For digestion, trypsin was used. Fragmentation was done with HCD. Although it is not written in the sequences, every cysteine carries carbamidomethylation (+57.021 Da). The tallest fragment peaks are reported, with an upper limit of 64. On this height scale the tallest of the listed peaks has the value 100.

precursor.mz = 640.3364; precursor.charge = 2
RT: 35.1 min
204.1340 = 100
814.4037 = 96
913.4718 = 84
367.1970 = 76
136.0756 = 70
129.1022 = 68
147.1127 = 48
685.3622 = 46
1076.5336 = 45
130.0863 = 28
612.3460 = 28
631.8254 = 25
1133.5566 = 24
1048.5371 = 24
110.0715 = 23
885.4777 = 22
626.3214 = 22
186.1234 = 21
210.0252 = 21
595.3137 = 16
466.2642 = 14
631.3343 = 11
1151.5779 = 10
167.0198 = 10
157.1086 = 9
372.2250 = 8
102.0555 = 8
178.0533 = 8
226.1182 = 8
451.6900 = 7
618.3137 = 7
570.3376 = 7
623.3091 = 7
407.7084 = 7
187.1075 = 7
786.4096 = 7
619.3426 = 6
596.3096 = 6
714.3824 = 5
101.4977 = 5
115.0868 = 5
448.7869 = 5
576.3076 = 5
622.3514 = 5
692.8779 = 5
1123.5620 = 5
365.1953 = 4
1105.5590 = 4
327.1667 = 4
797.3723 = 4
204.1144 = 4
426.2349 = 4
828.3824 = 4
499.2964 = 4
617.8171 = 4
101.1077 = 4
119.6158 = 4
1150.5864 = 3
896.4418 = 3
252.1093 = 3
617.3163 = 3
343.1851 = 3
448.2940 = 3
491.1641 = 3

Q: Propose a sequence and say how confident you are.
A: RQITAN[Deamidated]EVYGK (almost certain)

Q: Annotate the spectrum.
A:
Imm-K: 101.1077
Imm-E: 102.0555
y1-H2O: 129.1022
y1-NH3: 130.0863
Imm-Y: 136.0756
y1: 147.1127
y2-H2O: 186.1234
y2-NH3: 187.1075
y2: 204.1340
b6^2+: 343.1851
y3: 367.1970
b7^2+: 407.7084
y4: 466.2642
b4: 499.2964
b5: 570.3376
y5: 595.3137
p-H2O^2+: 631.3343
p-NH3^2+: 631.8254
b6: 685.3622
a7: 786.4096
b7-NH3: 797.3723
b7: 814.4037
a8: 885.4777
b8-NH3: 896.4418
b8: 913.4718
a9: 1048.5371
b9: 1076.5336
y10-H2O: 1105.5590
y10: 1123.5620
b10: 1133.5566

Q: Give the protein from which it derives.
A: Protein piccolo (PCLO, Q9Y6V0), residues 2756 to 2766.

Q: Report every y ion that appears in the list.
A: y1, y2, y3, y4, y5 and y10.

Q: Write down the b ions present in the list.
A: b4, b5, b6, b7, b8, b9 and b10.

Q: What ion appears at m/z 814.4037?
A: The peak at m/z 814.4037 is b7: the first 7 residues (RQITANE), charge 1+.